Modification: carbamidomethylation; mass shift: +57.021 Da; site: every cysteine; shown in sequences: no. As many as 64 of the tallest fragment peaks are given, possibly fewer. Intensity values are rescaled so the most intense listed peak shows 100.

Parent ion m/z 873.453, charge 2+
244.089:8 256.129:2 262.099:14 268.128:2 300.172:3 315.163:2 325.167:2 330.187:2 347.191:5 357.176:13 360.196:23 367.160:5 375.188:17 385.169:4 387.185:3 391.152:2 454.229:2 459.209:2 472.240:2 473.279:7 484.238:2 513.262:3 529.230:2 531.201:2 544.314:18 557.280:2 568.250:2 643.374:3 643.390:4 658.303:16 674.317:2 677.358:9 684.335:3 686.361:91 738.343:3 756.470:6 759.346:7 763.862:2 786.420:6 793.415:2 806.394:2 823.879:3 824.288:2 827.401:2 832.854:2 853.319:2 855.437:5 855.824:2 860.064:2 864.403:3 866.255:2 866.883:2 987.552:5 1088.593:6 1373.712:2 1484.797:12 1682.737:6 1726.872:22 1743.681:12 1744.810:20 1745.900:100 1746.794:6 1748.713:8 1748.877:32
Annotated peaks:
y3: 360.196
y4: 473.279
y5: 544.314
y6: 643.390
y7: 756.470
y10: 987.552
y11: 1088.593
y14 2+: 686.361
y15: 1484.797
y16 2+: 786.420
b3: 262.099
b4: 375.188
b5: 472.240
b7: 658.303
b8: 759.346
y14-H2O 2+: 677.358
b3-H2O: 244.089
b4-H2O: 357.176
b5-H2O: 454.229
a4: 347.191
precursor: 1745.900
int. PGET: 385.169
Matches: {"SSSLPGETGSSLVAINAR": "99%"}
Mods: none; Elemental formula: C72H124N22O28; Theoretical neutral mass: 1744.8955 Da; Share of listed intensity explained: 66%; Bond coverage: 11 of 17; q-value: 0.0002; Protein: tRNA modification GTPase MnmE (mnmE, B2UPK5); Residues: 369-386; Species: Akkermansia muciniphila; Measured neutral mass: 1744.891 Da; Specificity: one end was not made by the enzyme

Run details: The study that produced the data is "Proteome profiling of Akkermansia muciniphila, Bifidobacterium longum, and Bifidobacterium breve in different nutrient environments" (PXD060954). The sample comes from Akkermansia muciniphila ATCC BAA-835. Cell pellets lysed in 8 M urea, reduced, FASP alkylation and trypsin digestion, C18 ZipTip desalting; nanoElute C18 (25 cm Aurora) separation on a timsTOF Pro in positive DDA-PASEF mode; spectral counting (NSAF) quantification. Conditions of this sample: strain: ATCC BAA-835; treatment: monoculture; medium: BHI base medium; material: cell pellet; time: 24 h. Enzyme: trypsin. Data acquired on timsTOF Pro.